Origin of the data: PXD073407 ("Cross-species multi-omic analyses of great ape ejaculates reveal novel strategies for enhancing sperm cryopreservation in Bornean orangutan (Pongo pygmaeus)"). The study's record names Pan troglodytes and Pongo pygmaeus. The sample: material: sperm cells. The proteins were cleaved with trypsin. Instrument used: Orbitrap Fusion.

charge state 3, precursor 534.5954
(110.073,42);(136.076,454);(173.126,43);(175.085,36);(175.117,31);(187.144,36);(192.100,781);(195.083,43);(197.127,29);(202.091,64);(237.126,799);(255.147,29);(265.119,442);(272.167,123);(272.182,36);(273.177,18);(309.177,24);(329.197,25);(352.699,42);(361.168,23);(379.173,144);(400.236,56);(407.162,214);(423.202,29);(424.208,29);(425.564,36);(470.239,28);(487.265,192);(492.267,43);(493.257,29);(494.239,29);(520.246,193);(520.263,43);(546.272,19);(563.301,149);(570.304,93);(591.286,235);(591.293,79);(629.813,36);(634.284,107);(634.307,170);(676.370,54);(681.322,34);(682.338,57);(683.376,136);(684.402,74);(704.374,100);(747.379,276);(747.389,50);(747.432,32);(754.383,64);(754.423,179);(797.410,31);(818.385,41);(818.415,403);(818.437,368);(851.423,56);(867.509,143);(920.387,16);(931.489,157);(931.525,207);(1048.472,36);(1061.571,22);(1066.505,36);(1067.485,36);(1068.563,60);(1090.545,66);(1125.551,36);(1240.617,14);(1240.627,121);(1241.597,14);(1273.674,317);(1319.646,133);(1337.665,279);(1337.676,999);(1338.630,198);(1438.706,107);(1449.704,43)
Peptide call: YTPDGHLALM[Oxidation]SQPR - 99%
Mods: oxidation on M10
Elemental formula: C69H108N20O22S
Theoretical neutral mass: 1600.7668 Da
Cleavages seen: 13 of 13
Protein match: Succinyl-CoA:3-ketoacid-coenzyme A transferase (G2HGY4)
Protein's organism: Pan troglodytes
Precursor neutral mass: 1600.764 Da
Annotation:
y1	175.117
y2	272.167
y3	400.236
y4	487.265
y5	634.307
y6	747.379
y7	818.415
y8	931.489
y9	1068.563
y10^2	563.301
y11	1240.617
y12	1337.665
y13	1438.706
b2	265.119
y2-NH3	255.147
y4-NH3	470.239
y5-CH4SO	570.304
y7-CH4SO	754.423
y8-CH4SO	867.509
y12-CH4SO	1273.674
y12-H2O	1319.646
a2	237.126
internal-DGHL	423.202
internal-PDGHLA	591.286
imm. H	110.073
imm. Y	136.076